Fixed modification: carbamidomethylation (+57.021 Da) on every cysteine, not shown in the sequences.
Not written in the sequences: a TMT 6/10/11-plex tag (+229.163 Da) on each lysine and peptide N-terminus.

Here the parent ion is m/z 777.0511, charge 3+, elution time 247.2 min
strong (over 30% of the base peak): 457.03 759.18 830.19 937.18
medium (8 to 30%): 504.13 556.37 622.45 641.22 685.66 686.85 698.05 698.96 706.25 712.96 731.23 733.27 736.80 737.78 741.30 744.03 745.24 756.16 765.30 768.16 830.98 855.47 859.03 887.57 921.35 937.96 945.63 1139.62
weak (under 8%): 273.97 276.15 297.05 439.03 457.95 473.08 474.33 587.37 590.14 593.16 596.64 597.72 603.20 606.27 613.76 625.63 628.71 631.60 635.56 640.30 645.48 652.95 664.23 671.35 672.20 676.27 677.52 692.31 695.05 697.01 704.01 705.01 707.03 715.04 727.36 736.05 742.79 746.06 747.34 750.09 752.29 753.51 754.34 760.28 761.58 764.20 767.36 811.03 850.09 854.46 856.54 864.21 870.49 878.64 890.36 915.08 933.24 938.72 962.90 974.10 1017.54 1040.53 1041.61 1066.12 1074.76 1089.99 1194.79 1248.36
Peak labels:
297.05,y2
457.03,y3
556.37,y4
933.24,y7
741.30,b5
854.46,b6
1040.53,b8
1139.62,b9
698.96,b11++
830.19,b13++
887.57,b14++
937.18,b15++
457.95,y3 13C
Candidates:
* ILVEGIGEVQEYVDVCDY [fairly confident]
Mods: only the fixed ones; Monoisotopic mass: 2328.1398 Da; Precursor error: -3.6 ppm; Backbone bonds with an ion: 9 of 17; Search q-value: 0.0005; Protein match: Alpha-aminoadipic semialdehyde dehydrogenase (Aldh7a1, Q64057); Location: 139-156; Residues the ladder does not order: I1-G5, G7-E8, Q10-E11, Y12-V13, D17-Y18

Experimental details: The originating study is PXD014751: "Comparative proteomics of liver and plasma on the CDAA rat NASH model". Species of origin: Rattus norvegicus. Recorded for this sample: strain: Han Wistar (RjHan:WI); time: 12 weeks on diet; diet: CDAA and CSAA animals mixed in one TMT plex. Proteins were subjected to digestion with trypsin. These are CID spectra acquired on Orbitrap Fusion Lumos. Fragment tolerance: 0.5 m/z.